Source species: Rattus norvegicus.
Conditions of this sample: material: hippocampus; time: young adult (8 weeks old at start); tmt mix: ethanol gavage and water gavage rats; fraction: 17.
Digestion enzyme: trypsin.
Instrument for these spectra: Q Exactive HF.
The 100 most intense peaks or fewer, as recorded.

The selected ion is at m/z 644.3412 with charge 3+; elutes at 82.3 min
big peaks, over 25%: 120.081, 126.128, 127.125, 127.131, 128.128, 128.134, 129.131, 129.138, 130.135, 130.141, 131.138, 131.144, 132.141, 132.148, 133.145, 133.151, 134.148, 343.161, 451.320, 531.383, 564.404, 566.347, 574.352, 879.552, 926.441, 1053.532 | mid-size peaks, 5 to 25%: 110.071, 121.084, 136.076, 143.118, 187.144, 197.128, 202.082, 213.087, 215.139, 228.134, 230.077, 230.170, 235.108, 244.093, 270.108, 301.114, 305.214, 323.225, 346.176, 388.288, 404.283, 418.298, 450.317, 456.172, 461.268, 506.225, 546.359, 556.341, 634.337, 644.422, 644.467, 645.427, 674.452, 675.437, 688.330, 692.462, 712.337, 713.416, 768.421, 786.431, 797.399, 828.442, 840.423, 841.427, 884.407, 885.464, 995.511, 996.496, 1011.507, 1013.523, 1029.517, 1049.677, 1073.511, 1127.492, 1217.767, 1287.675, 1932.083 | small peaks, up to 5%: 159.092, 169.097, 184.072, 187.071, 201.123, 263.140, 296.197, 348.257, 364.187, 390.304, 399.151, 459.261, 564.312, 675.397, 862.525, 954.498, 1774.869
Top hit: NDIYVTLVQGDFDK[TMTpro] (0.99)
Modifications: a TMTpro tag on K14; Theoretical neutral mass: 1930.0008 Da; Matched intensity: 58%
Peaks accounted for: 451.320 y1+, 566.347 y2+, 713.416 y3+, 828.442 y4+, 885.464 y5+, 1013.523 y6+, 230.077 b2+, 343.161 b3+, 506.225 b4+, 995.511 y6-H2O+, 996.496 y6-NH3+, 688.330 b6-H2O+, 1029.517 b9-NH3+, 202.082 a2+, 301.114 internal QGD, 346.176 internal YVT-H2O, 364.187 internal YVT, 120.081 immonium F, 136.076 immonium Y, 305.214 whole tag, 126.128 tag reporter, 127.125 tag reporter, 127.131 tag reporter, 128.128 tag reporter, 128.134 tag reporter, 129.131 tag reporter, 129.138 tag reporter, 130.135 tag reporter, 130.141 tag reporter, 131.138 tag reporter, 131.144 tag reporter, 132.141 tag reporter, 132.148 tag reporter, 133.145 tag reporter, 133.151 tag reporter, 134.148 tag reporter, 121.084 immonium F M+1